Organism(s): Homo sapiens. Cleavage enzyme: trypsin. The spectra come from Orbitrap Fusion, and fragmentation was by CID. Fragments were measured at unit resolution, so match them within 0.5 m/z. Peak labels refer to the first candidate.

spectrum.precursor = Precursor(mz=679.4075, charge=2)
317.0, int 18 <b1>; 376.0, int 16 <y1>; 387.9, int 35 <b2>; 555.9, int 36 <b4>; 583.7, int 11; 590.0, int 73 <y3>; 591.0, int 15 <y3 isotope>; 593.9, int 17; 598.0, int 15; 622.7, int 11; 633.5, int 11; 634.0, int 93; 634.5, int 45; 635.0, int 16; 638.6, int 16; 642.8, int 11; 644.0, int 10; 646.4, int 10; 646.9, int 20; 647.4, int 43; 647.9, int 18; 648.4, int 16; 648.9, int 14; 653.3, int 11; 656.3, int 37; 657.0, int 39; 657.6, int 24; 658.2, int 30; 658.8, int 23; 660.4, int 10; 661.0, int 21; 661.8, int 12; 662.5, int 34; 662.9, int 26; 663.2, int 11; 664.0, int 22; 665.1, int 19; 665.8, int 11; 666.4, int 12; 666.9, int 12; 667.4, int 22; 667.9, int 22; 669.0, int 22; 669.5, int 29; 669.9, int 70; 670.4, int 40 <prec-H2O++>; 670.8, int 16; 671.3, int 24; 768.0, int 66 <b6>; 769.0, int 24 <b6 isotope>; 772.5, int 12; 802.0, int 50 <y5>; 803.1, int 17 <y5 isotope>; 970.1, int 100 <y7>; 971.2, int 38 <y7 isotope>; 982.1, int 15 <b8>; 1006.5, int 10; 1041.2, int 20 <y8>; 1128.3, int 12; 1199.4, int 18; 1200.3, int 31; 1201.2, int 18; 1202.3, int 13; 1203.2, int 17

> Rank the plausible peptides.
(tmt)-SAPAPDTLK(tmt) (90%)

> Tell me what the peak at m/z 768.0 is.
m/z: 768.0 | Ion: b6 | Description: the first 6 residues (SAPAPD), charge 1+

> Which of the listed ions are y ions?
y1, y3, y5, y7 and y8.